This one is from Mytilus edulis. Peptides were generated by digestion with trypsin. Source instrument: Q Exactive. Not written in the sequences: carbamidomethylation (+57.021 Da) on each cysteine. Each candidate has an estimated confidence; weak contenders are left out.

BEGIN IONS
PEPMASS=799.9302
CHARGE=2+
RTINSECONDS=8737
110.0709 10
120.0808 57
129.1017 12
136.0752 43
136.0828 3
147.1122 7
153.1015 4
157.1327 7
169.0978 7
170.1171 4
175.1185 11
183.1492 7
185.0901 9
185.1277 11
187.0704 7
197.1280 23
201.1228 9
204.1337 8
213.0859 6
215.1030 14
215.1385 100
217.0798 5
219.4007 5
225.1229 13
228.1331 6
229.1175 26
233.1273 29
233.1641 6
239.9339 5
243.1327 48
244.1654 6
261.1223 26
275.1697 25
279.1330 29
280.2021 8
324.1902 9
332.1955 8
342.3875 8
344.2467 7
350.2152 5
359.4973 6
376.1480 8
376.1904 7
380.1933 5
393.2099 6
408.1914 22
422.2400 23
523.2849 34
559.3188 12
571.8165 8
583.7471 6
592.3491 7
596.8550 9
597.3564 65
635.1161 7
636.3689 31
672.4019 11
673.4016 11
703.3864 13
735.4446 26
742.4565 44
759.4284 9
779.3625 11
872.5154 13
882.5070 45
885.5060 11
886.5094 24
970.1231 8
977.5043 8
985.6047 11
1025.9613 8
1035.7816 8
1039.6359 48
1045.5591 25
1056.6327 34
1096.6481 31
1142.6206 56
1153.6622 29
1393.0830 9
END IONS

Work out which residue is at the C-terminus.
It is lysine (K).

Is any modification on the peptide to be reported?
None to report.

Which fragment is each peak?
  120.0808 F immonium
  129.1017 y1-H2O
  136.0752 Y immonium
  147.1122 y1
  185.0901 internal DP-CO
  204.1337 y2
  213.0859 internal DP
  215.1030 internal VD
  215.1385 a2
  225.1229 b2-H2O
  233.1273 internal PY-CO
  243.1327 b2
  261.1223 internal PY
  275.1697 y3
  324.1902 b3-H2O
  376.1480 internal DPY
  408.1914 internal PYF
  422.2400 y4
  523.2849 y5
  571.8165 y10 2+
  636.3689 y6
  735.4446 y7
  882.5070 y8
  1045.5591 y9
  1142.6206 y10

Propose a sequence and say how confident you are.
- ELVDPYFVLTFAGK (0.99)